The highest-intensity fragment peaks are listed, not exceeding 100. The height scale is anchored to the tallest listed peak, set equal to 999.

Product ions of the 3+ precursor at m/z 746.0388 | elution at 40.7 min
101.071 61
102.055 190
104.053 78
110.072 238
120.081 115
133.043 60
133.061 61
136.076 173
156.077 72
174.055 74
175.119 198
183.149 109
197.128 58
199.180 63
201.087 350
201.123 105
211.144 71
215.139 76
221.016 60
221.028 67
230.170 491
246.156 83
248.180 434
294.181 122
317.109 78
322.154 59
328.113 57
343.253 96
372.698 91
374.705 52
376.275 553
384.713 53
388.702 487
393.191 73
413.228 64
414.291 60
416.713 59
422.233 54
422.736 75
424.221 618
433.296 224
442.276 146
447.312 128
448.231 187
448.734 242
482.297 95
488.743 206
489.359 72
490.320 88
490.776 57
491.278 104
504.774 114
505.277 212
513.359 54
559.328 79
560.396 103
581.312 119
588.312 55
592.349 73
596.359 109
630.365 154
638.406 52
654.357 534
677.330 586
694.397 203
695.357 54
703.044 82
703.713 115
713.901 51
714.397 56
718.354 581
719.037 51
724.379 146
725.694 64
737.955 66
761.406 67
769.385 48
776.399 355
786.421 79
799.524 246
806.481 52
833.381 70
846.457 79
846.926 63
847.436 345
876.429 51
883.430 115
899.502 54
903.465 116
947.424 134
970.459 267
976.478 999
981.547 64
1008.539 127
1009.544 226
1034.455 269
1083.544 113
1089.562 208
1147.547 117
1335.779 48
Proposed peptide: [TMT6plex]-SSASDVAEIISNDPDLAM[Oxidation]R (prob. 0.99)
PTMs: a TMT 6/10/11-plex tag on the N-terminus and oxidation on M18
Molecular formula: C89[13C]4H155N24[15N]O36S
Matched intensity: 39%
Bond coverage: 12 of 18
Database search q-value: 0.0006
Protein: HDOD domain-containing protein (DQK91_14645, A0A6P1ZI06)
Protein's organism: Oceanidesulfovibrio marinus
Observed mass: 2235.095 Da
Residues whose order the peaks leave open: S1-D5, P14-L16
Annotated peaks: 102.055 imm E | 104.053 imm M | 175.119 y1 | 230.170 intact tag | 317.109 int. SND | 322.154 y2 | 328.113 int. DPD | 393.191 y3 | 442.276 y4-CH4SO | 654.357 y6-CH4SO | 677.330 b5 | 718.354 y6 | 769.385 y7-CH4SO | 776.399 b6 | 833.381 y7 | 847.436 b7 | 883.430 y8-CH4SO | 947.424 y8 | 970.459 y9-CH4SO | 976.478 b8 | 1034.455 y9 | 1083.544 y10-CH4SO | 1089.562 b9 | 1147.547 y10

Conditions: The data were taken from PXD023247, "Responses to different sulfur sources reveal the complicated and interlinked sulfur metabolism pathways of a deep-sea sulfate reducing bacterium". The sample was prepared from Oceanidesulfovibrio marinus. Conditions of this sample: run type: fraction series; strain: CS1; material: cells. The digestion used trypsin. Recorded with HCD fragmentation (instrument: Q Exactive Plus).